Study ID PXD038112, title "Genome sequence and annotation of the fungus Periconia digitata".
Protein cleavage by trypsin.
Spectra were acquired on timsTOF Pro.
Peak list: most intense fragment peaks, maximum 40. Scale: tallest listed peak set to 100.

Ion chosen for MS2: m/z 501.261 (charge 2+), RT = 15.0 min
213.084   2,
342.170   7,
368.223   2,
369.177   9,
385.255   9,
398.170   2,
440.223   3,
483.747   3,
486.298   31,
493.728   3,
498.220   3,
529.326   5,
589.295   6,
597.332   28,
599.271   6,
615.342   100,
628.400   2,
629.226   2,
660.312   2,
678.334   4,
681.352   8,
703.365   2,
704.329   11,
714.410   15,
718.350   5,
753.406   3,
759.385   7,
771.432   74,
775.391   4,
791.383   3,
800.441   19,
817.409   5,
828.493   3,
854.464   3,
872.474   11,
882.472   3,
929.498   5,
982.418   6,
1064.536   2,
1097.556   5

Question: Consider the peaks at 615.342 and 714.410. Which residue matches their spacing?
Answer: gap=99.068; residue=valine (V); residue mass=99.068

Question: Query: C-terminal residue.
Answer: Arginine, written R.

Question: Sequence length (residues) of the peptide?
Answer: Peptide length = 9 residues.

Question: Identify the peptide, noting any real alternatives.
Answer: ETGVETPLR
Probability: 0.99
Alternatives: none found

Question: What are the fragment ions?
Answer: y3 = 385.26; y4 = 486.30; y5 = 615.34; y6 = 714.41; y7 = 771.43; y8 = 872.47; y3-NH3 = 368.22; y5-H2O = 597.33; y7-H2O = 753.41; y8-H2O = 854.46; b2-H2O = 213.08; b4-H2O = 369.18; b5-H2O = 498.22; b6-H2O = 599.27

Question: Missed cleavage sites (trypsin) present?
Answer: None were missed.

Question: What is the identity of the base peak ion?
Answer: At m/z 615.342: y5, corresponding to the last 5 residues (ETPLR), charge 1+.